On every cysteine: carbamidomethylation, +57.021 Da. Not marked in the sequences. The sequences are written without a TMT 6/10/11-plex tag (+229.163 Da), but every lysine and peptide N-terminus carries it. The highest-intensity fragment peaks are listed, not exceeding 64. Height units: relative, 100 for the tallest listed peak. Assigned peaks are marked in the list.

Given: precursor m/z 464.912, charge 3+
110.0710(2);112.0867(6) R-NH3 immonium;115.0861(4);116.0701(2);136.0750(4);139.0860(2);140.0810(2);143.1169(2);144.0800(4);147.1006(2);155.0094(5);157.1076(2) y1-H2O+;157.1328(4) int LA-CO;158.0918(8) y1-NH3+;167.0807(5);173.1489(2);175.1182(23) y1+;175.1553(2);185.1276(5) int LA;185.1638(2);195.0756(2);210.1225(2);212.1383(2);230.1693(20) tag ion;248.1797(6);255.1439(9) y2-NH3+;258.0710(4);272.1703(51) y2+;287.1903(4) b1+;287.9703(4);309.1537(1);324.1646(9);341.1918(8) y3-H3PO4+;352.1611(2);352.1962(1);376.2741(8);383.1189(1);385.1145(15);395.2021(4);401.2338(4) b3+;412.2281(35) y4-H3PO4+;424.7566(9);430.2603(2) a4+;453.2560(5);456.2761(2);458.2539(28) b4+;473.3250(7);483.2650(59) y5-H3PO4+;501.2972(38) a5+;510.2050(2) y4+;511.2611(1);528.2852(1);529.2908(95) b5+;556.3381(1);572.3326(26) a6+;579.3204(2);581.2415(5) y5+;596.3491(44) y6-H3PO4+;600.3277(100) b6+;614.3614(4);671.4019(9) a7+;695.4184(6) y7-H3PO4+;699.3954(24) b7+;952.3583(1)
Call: GGGGAAVLAAS[Phospho]PR
Posterior probability: 99%
Formula: C53[13C]4H99N17[15N]O20P
Calculated mass: 1391.7125 Da
Intensity explained: 82%
Backbone bonds with an ion: 10 of 12
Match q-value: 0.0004
Measured neutral mass: 1391.714 Da
Order not shown by the fragments: A10-S11

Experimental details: In terms of species, the sample is from Chlamydomonas reinhardtii. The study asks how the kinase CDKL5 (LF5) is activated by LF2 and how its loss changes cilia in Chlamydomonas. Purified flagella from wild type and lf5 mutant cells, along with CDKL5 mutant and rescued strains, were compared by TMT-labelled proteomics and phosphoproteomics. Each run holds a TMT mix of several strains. Sample conditions: method: TMT 6-plex, Q Exactive Plus. Cleaved with trypsin. Precursor fragmentation: HCD.